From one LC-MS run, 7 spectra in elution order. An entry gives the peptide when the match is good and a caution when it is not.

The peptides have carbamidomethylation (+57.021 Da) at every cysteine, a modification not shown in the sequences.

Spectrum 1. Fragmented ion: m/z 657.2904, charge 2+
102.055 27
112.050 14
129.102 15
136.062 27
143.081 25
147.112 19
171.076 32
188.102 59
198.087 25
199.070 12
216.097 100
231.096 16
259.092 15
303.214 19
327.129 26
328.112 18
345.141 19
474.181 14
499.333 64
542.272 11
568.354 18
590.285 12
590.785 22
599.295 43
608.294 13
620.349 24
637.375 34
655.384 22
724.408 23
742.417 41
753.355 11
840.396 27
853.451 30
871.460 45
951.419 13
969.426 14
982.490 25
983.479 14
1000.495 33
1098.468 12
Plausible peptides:
- NTEESSS[+79.9663]PVRK, very strong, 98%
Calculated monoisotopic mass: 1312.5660 Da; Bonds covered: 7 of 10
Annotation:
- 102.06: imm E
- 129.10: y1-H2O
- 147.11: y1
- 188.10: a2
- 198.09: b2-H2O
- 199.07: b2-NH3
- 216.10: b2
- 231.10: internal TE
- 259.09: internal EE
- 303.21: y2
- 327.13: b3-H2O
- 328.11: b3-NH3
- 345.14: b3
- 474.18: b4
- 499.33: y4
- 568.35: y5-H3PO4
- 608.29: prec-H3PO4++
- 655.38: y6-H3PO4
- 742.42: y7-H3PO4
- 753.36: y6
- 840.40: y7
- 871.46: y8-H3PO4
- 951.42: y8-H2O
- 969.43: y8
- 1000.50: y9-H3PO4
- 1098.47: y9

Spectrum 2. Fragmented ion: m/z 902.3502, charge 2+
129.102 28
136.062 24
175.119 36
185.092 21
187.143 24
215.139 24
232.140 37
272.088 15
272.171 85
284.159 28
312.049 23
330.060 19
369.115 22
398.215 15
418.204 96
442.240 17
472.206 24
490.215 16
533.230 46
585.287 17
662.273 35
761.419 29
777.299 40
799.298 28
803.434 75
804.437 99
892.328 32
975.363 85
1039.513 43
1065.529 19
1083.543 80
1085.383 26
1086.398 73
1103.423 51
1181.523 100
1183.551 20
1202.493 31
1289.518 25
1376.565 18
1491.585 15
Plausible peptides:
- ITDSSVQT[+79.9663]DDEDGEGR, very strong, 99%
Calculated monoisotopic mass: 1802.6844 Da; Bonds covered: 8 of 15
Annotation:
- 175.12: y1
- 187.14: a2
- 215.14: b2
- 232.14: y2
- 418.20: y4
- 533.23: y5
- 585.29: b6-H2O
- 662.27: y6
- 777.30: y7
- 892.33: y8
- 975.36: y9-H3PO4
- 1103.42: y10-H3PO4
- 1202.49: y11-H3PO4
- 1289.52: y12-H3PO4
- 1376.57: y13-H3PO4
- 1491.59: y14-H3PO4

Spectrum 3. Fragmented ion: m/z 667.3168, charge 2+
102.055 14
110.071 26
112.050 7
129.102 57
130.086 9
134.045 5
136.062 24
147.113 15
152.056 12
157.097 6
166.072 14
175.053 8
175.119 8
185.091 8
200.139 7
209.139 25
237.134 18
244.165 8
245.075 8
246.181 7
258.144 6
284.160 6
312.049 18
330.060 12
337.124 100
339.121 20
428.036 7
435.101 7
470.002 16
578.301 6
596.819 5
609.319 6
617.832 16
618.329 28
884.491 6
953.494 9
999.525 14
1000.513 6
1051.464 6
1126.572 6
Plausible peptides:
- HVDSLS[+79.9663]QRSPK, very weak, 30%
- HVDSLSQRS[+79.9663]PK, very weak, 30%
- HVDS[+79.9663]LSQRSPK, very weak, 25%
Annotation for the leading candidate:
- 110.07: imm H
- 129.10: y1-H2O
- 130.09: y1-NH3
- 147.11: y1
- 209.14: a2
- 237.13: b2
- 244.17: y2
- 618.33: prec-H3PO4++
- 884.49: y8-H3PO4
- 999.53: y9-H3PO4

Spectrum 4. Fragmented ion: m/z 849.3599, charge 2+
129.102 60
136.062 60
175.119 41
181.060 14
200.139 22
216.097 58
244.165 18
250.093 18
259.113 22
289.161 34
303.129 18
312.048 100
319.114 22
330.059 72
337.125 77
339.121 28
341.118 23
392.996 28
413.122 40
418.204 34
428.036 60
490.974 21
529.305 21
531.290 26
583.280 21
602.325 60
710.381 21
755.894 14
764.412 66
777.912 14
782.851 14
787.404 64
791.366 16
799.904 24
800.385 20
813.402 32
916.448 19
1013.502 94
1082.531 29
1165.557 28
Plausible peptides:
- SQSNTS[+79.9663]PEGQALENR, strong, 95%
Calculated monoisotopic mass: 1696.7054 Da; Bonds covered: 10 of 14
Annotation:
- 175.12: y1
- 216.10: b2
- 289.16: y2
- 303.13: b3
- 418.20: y3
- 531.29: y4
- 602.33: y5
- 787.40: y7
- 916.45: y8
- 1013.50: y9

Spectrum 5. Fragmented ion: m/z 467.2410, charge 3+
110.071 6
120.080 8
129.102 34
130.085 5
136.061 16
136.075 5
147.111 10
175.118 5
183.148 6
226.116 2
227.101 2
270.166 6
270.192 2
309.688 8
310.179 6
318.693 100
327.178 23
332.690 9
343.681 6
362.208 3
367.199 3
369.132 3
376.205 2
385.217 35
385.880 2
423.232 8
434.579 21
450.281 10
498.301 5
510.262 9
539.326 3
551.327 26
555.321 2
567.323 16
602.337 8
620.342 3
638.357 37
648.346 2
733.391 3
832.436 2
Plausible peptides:
- RIDIS[+79.9663]PSTFRK, strong, 90%
- RIDISPS[+79.9663]TFRK, very weak, 5%
Calculated monoisotopic mass: 1398.7021 Da; Bonds covered: 7 of 10
Annotation for the leading candidate:
- 120.08: imm F
- 129.10: y1-H2O
- 130.09: y1-NH3
- 147.11: y1
- 270.19: b2
- 332.69: b6-H3PO4++
- 376.21: b7-H3PO4++
- 385.22: b3
- 434.58: prec-H3PO4+++
- 450.28: y3
- 498.30: b4
- 551.33: y4
- 567.32: b5-H3PO4
- 620.34: y5-H2O
- 638.36: y5

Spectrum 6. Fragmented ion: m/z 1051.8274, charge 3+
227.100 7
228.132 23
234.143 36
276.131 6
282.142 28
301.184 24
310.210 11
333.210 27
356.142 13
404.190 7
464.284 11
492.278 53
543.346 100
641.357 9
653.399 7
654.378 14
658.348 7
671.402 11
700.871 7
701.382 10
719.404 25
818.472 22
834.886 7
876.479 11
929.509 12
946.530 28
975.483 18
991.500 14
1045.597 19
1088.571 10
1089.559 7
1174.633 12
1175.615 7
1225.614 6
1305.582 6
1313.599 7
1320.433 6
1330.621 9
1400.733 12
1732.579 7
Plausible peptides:
- VQPPSPLPSS[+79.9663]IDSNSS[+79.9663]PEEVQFQPIVSK, very weak, 15%
- VQPPSPLPSSIDS[+79.9663]NSS[+79.9663]PEEVQFQPIVSK, very weak, 15%
- VQPPSPLPS[+79.9663]SIDSNSS[+79.9663]PEEVQFQPIVSK, very weak, 15%
- VQPPSPLPSSIDSNS[+79.9663]S[+79.9663]PEEVQFQPIVSK, very weak, 15%
Annotation for the leading candidate:
- 227.10: internal PE
- 228.13: b2
- 234.14: y2
- 276.13: internal QF
- 282.14: internal PPS
- 310.21: internal PIV
- 333.21: y3
- 356.14: internal PEE
- 404.19: internal QFQ
- 492.28: internal PPSPL
- 543.35: y5
- 653.40: y6-H2O
- 654.38: y6-NH3
- 671.40: y6
- 700.87: y12++
- 719.40: b7
- 818.47: y7
- 929.51: y8-NH3
- 946.53: y8
- 1045.60: y9
- 1174.63: y10
- 1400.73: y12

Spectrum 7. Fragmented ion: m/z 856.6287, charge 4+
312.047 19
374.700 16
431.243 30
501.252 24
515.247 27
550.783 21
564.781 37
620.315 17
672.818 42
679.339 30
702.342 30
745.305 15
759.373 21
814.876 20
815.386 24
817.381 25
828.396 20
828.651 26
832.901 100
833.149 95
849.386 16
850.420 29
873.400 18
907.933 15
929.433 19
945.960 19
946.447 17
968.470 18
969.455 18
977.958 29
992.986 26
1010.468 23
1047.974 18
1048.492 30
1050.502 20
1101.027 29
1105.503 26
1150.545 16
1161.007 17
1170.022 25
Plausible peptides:
- TPPSNLS[+79.9663]PIEDAS[+79.9663]PTEELRQAAEM[+15.9949]EELHR, very weak, 25%
- T[+79.9663]PPSNLSPIEDAS[+79.9663]PTEELRQAAEM[+15.9949]EELHR, very weak, 20%
- TPPS[+79.9663]NLSPIEDAS[+79.9663]PTEELRQAAEM[+15.9949]EELHR, very weak, 10%
Annotation for the leading candidate:
- 679.34: b7-H3PO4
- 929.43: y15++
- 969.46: b9-H2O
- 977.96: y16++
- 1105.50: y19-H3PO4++
- 1170.02: y20-H3PO4++

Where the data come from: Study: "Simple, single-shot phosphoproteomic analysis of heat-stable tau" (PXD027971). Species listed for the study: Macaca mulatta and Rattus norvegicus. Sample conditions: material: dorsolateral prefrontal cortex; time: 28.6 years of age; age group: aged; extract: heat-stable fraction, TiO2 phosphopeptide enrichment. Protein cleavage by trypsin. The measurements were made on Q Exactive.